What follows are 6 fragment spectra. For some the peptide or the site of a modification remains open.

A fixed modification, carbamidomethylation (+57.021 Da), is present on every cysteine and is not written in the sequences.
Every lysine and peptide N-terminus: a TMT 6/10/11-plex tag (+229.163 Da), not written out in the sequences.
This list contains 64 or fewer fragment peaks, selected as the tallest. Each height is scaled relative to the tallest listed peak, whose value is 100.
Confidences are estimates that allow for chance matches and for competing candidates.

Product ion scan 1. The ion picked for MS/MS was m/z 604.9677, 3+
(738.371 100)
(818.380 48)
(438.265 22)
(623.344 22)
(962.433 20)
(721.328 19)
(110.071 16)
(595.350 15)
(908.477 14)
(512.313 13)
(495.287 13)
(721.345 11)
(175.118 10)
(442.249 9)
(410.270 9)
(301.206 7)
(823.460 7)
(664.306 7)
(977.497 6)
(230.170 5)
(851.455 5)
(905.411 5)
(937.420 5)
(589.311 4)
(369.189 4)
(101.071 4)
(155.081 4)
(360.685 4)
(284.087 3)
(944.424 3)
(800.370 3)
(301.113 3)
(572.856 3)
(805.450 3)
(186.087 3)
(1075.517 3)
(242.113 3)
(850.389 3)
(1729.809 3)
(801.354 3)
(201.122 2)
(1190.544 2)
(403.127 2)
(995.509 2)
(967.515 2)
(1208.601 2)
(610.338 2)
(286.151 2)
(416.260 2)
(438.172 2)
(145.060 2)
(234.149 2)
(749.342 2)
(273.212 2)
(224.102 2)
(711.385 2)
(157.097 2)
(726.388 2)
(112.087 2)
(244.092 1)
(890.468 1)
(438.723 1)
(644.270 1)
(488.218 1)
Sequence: AHGQDLGSPGSCIQ[Deamidated]R, 45%
Explained peaks:
(738.371 100) (b5)
(818.380 48) (y7)
(438.265 22) (b2)
(623.344 22) (b4)
(962.433 20) (y9)
(721.328 19) (y6)
(110.071 16) (immonium H)
(595.350 15) (a4)
(908.477 14) (b7)
(512.313 13) (?)
(495.287 13) (b3)
(721.345 11) (b5-NH3)
(175.118 10) (y1)
(442.249 9) (?)
(410.270 9) (a2)
(301.206 7) (b1)
(823.460 7) (a6)
(664.306 7) (y5)
(977.497 6) (b8-H2O)
(230.170 5) (tag ion)
(851.455 5) (b6)
(905.411 5) (y8)
(937.420 5) (?)
(589.311 4) (?)
(369.189 4) (?)
(101.071 4) (immonium Q)
(155.081 4) (internal-PG)
(360.685 4) (b5-H2O++)
(284.087 3) (?)
(944.424 3) (y9-H2O)
(800.370 3) (y7-H2O)
(301.113 3) (internal-GQD)
(572.856 3) (?)
(805.450 3) (?)
(186.087 3) (internal-GQ)
(1075.517 3) (y10)
(242.113 3) (internal-GSP)
(850.389 3) (?)
(1729.809 3) (?)
(801.354 3) (y7-NH3)
(201.122 2) (?)
(1190.544 2) (y11)
(403.127 2) (?)
(995.509 2) (b8)
(967.515 2) (a8)
(1208.601 2) (?)
(610.338 2) (?)
(286.151 2) (y2-H2O)
(416.260 2) (?)
(438.172 2) (internal-HGQD)
(145.060 2) (internal-GS)
(234.149 2) (?)
(749.342 2) (?)
(273.212 2) (a1)
(224.102 2) (internal-GSP-H2O)
(711.385 2) (?)
(157.097 2) (?)
(726.388 2) (?)
(112.087 2) (immonium R-NH3)
(244.092 1) (internal-QD)
(890.468 1) (b7-H2O)
(438.723 1) (?)
(644.270 1) (internal-PGSCIQ[Deamidated])
(488.218 1) (?)

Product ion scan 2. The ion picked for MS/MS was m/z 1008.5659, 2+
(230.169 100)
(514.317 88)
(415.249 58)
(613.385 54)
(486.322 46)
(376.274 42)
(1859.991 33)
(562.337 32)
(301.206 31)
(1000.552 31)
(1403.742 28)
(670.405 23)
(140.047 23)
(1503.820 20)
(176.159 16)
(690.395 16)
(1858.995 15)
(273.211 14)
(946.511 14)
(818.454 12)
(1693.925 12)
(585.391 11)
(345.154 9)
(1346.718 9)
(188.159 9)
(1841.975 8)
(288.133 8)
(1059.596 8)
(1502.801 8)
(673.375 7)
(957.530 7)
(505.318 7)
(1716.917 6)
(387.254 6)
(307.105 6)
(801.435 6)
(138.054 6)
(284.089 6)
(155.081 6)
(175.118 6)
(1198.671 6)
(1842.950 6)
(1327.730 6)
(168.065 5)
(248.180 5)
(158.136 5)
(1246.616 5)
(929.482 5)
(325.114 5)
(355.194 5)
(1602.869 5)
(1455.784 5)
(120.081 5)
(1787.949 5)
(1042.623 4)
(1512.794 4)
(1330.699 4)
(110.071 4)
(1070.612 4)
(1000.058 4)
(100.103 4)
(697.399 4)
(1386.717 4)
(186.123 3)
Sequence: ANVVGPW[Trp->Kynurenin]IQQQGEK, 90%
Monoisotopic mass: 2015.1206 Da
Bonds covered: 12 of 13
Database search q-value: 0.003
Explained peaks:
(230.169 100) (tag ion)
(514.317 88) (b3)
(415.249 58) (b2)
(613.385 54) (b4)
(486.322 46) (a3)
(376.274 42) (y1)
(1859.991 33) (?)
(562.337 32) (y3)
(301.206 31) (b1)
(1000.552 31) (?)
(1403.742 28) (y10)
(670.405 23) (b5)
(140.047 23) (?)
(1503.820 20) (?)
(176.159 16) (?)
(690.395 16) (y4)
(1858.995 15) (?)
(273.211 14) (a1)
(946.511 14) (y6)
(818.454 12) (y5)
(1693.925 12) (?)
(585.391 11) (a4)
(345.154 9) (internal-GPW[Trp->Kynurenin])
(1346.718 9) (y9)
(188.159 9) (?)
(1841.975 8) (?)
(288.133 8) (internal-PW[Trp->Kynurenin])
(1059.596 8) (y7)
(1502.801 8) (y11)
(673.375 7) (y4-NH3)
(957.530 7) (b7)
(505.318 7) (y2)
(1716.917 6) (?)
(387.254 6) (a2)
(307.105 6) (?)
(801.435 6) (y12++)
(138.054 6) (?)
(284.089 6) (?)
(155.081 6) (internal-GP)
(175.118 6) (?)
(1198.671 6) (b9)
(1842.950 6) (?)
(1327.730 6) (?)
(168.065 5) (?)
(248.180 5) (?)
(158.136 5) (?)
(1246.616 5) (?)
(929.482 5) (y6-NH3)
(325.114 5) (?)
(355.194 5) (?)
(1602.869 5) (?)
(1455.784 5) (?)
(120.081 5) (?)
(1787.949 5) (?)
(1042.623 4) (a8)
(1512.794 4) (?)
(1330.699 4) (?)
(110.071 4) (?)
(1070.612 4) (b8)
(1000.058 4) (prec-NH3++)
(100.103 4) (?)
(697.399 4) (?)
(1386.717 4) (y10-NH3)
(186.123 3) (?)

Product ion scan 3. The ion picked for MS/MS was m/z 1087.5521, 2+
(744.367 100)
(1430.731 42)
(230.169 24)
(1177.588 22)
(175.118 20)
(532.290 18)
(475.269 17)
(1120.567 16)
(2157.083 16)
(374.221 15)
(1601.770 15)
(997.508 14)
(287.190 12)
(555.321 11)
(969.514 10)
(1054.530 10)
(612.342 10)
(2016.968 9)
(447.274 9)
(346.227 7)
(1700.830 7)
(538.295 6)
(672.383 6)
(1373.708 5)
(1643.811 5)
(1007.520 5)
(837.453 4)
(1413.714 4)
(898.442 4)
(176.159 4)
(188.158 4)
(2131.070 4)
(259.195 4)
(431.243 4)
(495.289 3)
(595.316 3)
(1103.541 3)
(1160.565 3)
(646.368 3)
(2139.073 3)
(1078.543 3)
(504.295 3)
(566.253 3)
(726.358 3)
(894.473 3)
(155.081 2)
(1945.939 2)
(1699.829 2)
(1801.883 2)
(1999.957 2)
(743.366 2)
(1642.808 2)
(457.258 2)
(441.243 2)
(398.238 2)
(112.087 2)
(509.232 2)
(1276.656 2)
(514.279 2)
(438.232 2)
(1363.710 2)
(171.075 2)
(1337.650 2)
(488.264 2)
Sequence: GSTGPDGPVGP[Oxidation]P[Oxidation]GPQGPP[Oxidation]GLR, 75%
Explained peaks:
(744.367 100) (b6)
(1430.731 42) (y15)
(230.169 24) (tag ion)
(1177.588 22) (y12)
(175.118 20) (y1)
(532.290 18) (b4)
(475.269 17) (b3)
(1120.567 16) (y11)
(2157.083 16) (?)
(374.221 15) (b2)
(1601.770 15) (b16-H2O)
(997.508 14) (b9)
(287.190 12) (b1)
(555.321 11) (y5)
(969.514 10) (a9)
(1054.530 10) (b10)
(612.342 10) (y6)
(2016.968 9) (?)
(447.274 9) (a3)
(346.227 7) (a2)
(1700.830 7) (?)
(538.295 6) (y5-NH3)
(672.383 6) (?)
(1373.708 5) (y14)
(1643.811 5) (?)
(1007.520 5) (y10)
(837.453 4) (y8)
(1413.714 4) (y15-NH3)
(898.442 4) (b8)
(176.159 4) (?)
(188.158 4) (?)
(2131.070 4) (?)
(259.195 4) (a1)
(431.243 4) (?)
(495.289 3) (?)
(595.316 3) (y6-NH3)
(1103.541 3) (y11-NH3)
(1160.565 3) (y12-NH3)
(646.368 3) (?)
(2139.073 3) (?)
(1078.543 3) (prec-H2O++)
(504.295 3) (a4)
(566.253 3) (internal-P[Oxidation]P[Oxidation]GPQG)
(726.358 3) (b6-H2O)
(894.473 3) (y9)
(155.081 2) (internal-GP)
(1945.939 2) (?)
(1699.829 2) (y18)
(1801.883 2) (?)
(1999.957 2) (?)
(743.366 2) (?)
(1642.808 2) (y17)
(457.258 2) (b3-H2O)
(441.243 2) (y4-NH3)
(398.238 2) (?)
(112.087 2) (immonium R-NH3)
(509.232 2) (internal-P[Oxidation]P[Oxidation]GPQ)
(1276.656 2) (y13)
(514.279 2) (b4-H2O)
(438.232 2) (?)
(1363.710 2) (?)
(171.075 2) (internal-GP[Oxidation])
(1337.650 2) (b13)
(488.264 2) (?)

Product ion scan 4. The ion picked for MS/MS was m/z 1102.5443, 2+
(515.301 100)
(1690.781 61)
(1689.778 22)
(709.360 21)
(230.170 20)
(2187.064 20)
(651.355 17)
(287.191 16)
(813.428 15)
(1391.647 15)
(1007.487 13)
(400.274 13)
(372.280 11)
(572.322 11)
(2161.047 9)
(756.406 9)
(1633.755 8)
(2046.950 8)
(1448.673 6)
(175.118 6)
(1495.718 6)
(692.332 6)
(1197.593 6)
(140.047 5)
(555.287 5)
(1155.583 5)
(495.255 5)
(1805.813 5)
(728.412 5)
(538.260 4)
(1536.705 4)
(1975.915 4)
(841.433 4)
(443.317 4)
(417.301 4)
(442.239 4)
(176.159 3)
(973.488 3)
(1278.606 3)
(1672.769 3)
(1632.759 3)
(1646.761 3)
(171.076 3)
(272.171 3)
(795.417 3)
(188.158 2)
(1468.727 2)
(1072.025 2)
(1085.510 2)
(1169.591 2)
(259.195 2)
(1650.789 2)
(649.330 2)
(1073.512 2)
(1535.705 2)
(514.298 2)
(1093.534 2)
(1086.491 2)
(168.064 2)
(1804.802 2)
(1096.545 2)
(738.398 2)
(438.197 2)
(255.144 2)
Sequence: GLDGPSGP[Oxidation]P[Oxidation]GTP[Oxidation]GQPGP[Oxidation]P[Oxidation]GPR, 70%
Explained peaks:
(515.301 100) (b3)
(1690.781 61) (?)
(1689.778 22) (y18)
(709.360 21) (y7)
(230.170 20) (tag ion)
(2187.064 20) (?)
(651.355 17) (?)
(287.191 16) (b1)
(813.428 15) (b7)
(1391.647 15) (y14)
(1007.487 13) (y10)
(400.274 13) (b2)
(372.280 11) (a2)
(572.322 11) (b4)
(2161.047 9) (?)
(756.406 9) (b6)
(1633.755 8) (?)
(2046.950 8) (?)
(1448.673 6) (y15)
(175.118 6) (y1)
(1495.718 6) (b14)
(692.332 6) (y7-NH3)
(1197.593 6) (b11)
(140.047 5) (?)
(555.287 5) (y5)
(1155.583 5) (?)
(495.255 5) (?)
(1805.813 5) (?)
(728.412 5) (a6)
(538.260 4) (y5-NH3)
(1536.705 4) (?)
(1975.915 4) (?)
(841.433 4) (?)
(443.317 4) (?)
(417.301 4) (?)
(442.239 4) (y4)
(176.159 3) (?)
(973.488 3) (?)
(1278.606 3) (y13)
(1672.769 3) (?)
(1632.759 3) (y17)
(1646.761 3) (?)
(171.076 3) (internal-GP[Oxidation])
(272.171 3) (y2)
(795.417 3) (b7-H2O)
(188.158 2) (?)
(1468.727 2) (?)
(1072.025 2) (?)
(1085.510 2) (?)
(1169.591 2) (a11)
(259.195 2) (a1)
(1650.789 2) (?)
(649.330 2) (?)
(1073.512 2) (?)
(1535.705 2) (y16)
(514.298 2) (?)
(1093.534 2) (prec-H2O++)
(1086.491 2) (?)
(168.064 2) (?)
(1804.802 2) (y19)
(1096.545 2) (b10)
(738.398 2) (b6-H2O)
(438.197 2) (internal-PGP[Oxidation]P[Oxidation]G)
(255.144 2) (y2-NH3)

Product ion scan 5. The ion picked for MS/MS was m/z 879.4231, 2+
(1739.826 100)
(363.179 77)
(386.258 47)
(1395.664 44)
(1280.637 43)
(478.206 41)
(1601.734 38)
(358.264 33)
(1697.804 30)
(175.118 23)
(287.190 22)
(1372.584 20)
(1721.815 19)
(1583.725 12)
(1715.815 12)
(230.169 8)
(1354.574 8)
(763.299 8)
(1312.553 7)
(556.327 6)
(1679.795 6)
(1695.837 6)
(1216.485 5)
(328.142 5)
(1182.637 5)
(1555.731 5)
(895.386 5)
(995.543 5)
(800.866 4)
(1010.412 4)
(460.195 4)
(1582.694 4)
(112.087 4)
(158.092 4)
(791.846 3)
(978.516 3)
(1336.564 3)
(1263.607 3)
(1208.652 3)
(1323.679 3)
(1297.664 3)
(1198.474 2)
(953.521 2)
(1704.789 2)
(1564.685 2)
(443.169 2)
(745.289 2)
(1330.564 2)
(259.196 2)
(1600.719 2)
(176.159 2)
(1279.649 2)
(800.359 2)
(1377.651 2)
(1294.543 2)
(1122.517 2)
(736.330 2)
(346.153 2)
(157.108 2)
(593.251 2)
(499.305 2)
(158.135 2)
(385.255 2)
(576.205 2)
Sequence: GVP[Oxidation]GP[Oxidation]P[Oxidation]GRP[Oxidation]GDDGMR, 75%
Explained peaks:
(1739.826 100) (?)
(363.179 77) (y3)
(386.258 47) (b2)
(1395.664 44) (b12)
(1280.637 43) (b11)
(478.206 41) (y4)
(1601.734 38) (?)
(358.264 33) (a2)
(1697.804 30) (?)
(175.118 23) (y1)
(287.190 22) (b1)
(1372.584 20) (y13)
(1721.815 19) (?)
(1583.725 12) (b14)
(1715.815 12) (?)
(230.169 8) (tag ion)
(1354.574 8) (y13-H2O)
(763.299 8) (y7)
(1312.553 7) (?)
(556.327 6) (b4)
(1679.795 6) (?)
(1695.837 6) (?)
(1216.485 5) (?)
(328.142 5) (?)
(1182.637 5) (?)
(1555.731 5) (a14)
(895.386 5) (?)
(995.543 5) (b8)
(800.866 4) (?)
(1010.412 4) (?)
(460.195 4) (y4-H2O)
(1582.694 4) (?)
(112.087 4) (immonium R-NH3)
(158.092 4) (y1-NH3)
(791.846 3) (?)
(978.516 3) (b8-NH3)
(1336.564 3) (?)
(1263.607 3) (b11-NH3)
(1208.652 3) (?)
(1323.679 3) (?)
(1297.664 3) (?)
(1198.474 2) (?)
(953.521 2) (?)
(1704.789 2) (?)
(1564.685 2) (?)
(443.169 2) (?)
(745.289 2) (y7-H2O)
(1330.564 2) (?)
(259.196 2) (a1)
(1600.719 2) (?)
(176.159 2) (?)
(1279.649 2) (?)
(800.359 2) (?)
(1377.651 2) (b12-H2O)
(1294.543 2) (?)
(1122.517 2) (?)
(736.330 2) (y14++)
(346.153 2) (y3-NH3)
(157.108 2) (y1-H2O)
(593.251 2) (y11-NH3++)
(499.305 2) (b3)
(158.135 2) (?)
(385.255 2) (?)
(576.205 2) (y5-NH3)

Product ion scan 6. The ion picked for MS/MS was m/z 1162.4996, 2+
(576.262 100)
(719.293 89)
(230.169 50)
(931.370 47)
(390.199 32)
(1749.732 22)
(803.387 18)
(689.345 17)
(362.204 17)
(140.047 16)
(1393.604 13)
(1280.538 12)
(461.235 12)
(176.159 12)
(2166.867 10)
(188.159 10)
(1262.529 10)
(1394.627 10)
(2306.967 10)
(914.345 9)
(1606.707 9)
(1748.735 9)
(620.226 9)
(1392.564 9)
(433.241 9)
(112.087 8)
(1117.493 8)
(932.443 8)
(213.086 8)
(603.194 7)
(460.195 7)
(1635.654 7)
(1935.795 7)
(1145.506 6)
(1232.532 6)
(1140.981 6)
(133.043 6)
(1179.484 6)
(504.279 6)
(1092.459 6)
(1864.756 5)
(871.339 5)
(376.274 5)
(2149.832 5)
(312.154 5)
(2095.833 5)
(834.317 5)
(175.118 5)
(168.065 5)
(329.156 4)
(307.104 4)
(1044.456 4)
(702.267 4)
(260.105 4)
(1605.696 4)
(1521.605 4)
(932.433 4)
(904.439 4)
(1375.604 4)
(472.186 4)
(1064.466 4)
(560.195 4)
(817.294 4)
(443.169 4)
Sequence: CADINECSTIPDVCMN[Ammonia-loss]GR, 70%
Explained peaks:
(576.262 100) (b3)
(719.293 89) (y6)
(230.169 50) (tag ion)
(931.370 47) (y8)
(390.199 32) (b1)
(1749.732 22) (?)
(803.387 18) (b5)
(689.345 17) (b4)
(362.204 17) (a1)
(140.047 16) (?)
(1393.604 13) (?)
(1280.538 12) (b9)
(461.235 12) (b2)
(176.159 12) (?)
(2166.867 10) (?)
(188.159 10) (?)
(1262.529 10) (b9-H2O)
(1394.627 10) (?)
(2306.967 10) (?)
(914.345 9) (y8-NH3)
(1606.707 9) (?)
(1748.735 9) (y15)
(620.226 9) (y5)
(1392.564 9) (y12)
(433.241 9) (a2)
(112.087 8) (immonium R-NH3)
(1117.493 8) (?)
(932.443 8) (?)
(213.086 8) (internal-PD)
(603.194 7) (y5-NH3)
(460.195 7) (y4)
(1635.654 7) (y14)
(1935.795 7) (?)
(1145.506 6) (y10)
(1232.532 6) (y11)
(1140.981 6) (?)
(133.043 6) (immonium C(cam))
(1179.484 6) (b8)
(504.279 6) (?)
(1092.459 6) (b7)
(1864.756 5) (?)
(871.339 5) (?)
(376.274 5) (?)
(2149.832 5) (?)
(312.154 5) (internal-PDV)
(2095.833 5) (?)
(834.317 5) (y7)
(175.118 5) (y1)
(168.065 5) (?)
(329.156 4) (y3)
(307.104 4) (?)
(1044.456 4) (y9)
(702.267 4) (y6-NH3)
(260.105 4) (internal-VC)
(1605.696 4) (b12)
(1521.605 4) (y13)
(932.433 4) (b6)
(904.439 4) (a6)
(1375.604 4) (b10-H2O)
(472.186 4) (internal-PDVC)
(1064.466 4) (a7)
(560.195 4) (?)
(817.294 4) (y7-NH3)
(443.169 4) (y4-NH3)

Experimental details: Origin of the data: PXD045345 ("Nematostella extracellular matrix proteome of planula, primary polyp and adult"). The sample originates from Nematostella vectensis. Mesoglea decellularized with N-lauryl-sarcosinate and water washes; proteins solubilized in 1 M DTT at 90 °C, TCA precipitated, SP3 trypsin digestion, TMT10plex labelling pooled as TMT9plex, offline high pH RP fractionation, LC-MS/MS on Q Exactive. Proteins were proteolysed with trypsin. Recorded on Q Exactive.